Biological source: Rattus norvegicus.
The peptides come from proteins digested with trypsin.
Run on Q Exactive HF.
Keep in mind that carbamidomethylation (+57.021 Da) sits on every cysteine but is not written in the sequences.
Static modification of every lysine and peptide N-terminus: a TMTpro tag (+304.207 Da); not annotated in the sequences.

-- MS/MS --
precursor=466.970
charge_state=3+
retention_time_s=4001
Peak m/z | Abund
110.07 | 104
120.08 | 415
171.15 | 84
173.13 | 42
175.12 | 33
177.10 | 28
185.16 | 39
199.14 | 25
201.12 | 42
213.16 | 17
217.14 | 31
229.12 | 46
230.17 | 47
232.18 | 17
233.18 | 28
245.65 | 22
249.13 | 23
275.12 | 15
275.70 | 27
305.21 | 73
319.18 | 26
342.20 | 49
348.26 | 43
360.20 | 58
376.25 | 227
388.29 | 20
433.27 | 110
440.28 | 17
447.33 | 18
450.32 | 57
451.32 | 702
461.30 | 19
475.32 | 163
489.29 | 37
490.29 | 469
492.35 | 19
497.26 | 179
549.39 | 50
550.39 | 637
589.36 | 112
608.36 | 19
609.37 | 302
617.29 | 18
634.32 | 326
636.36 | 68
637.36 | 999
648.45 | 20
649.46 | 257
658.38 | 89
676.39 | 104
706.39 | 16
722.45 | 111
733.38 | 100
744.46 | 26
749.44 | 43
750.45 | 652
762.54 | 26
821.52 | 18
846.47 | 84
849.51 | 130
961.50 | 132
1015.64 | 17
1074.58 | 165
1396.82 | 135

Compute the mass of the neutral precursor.
Neutral mass: 1397.888 Da; formula: (m/z − 1.00728) × 3.

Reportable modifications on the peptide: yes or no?
Negative.

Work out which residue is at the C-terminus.
K (lysine).

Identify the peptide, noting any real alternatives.
#1 QGFIVVK (99%)

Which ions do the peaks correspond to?
b(3) at 637.36, y(1) at 451.32, b(4) at 750.45, y(2) at 550.39, b(2) at 490.29, immonium F at 120.08, a(3) at 609.37, y(3) at 649.46, b(5) at 849.51, a(4) at 722.45, b(1) at 433.27, internal VV-CO at 171.15, cleaved tag at 305.21, internal IV-CO at 185.16, y(2) 2+ at 275.70, y(4) at 762.54, internal VV at 199.14, a(5) at 821.52, internal IV at 213.16

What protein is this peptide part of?
Enhancer of mRNA-decapping protein 4 (Edc4, Q3ZAV8), residues 288 to 294.

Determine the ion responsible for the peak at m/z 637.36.
That peak, m/z 637.36, is b(3): the first 3 residues (QGF), charge 1+.

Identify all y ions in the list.
y1, y2, y3 and y4.

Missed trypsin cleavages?
Count: 0.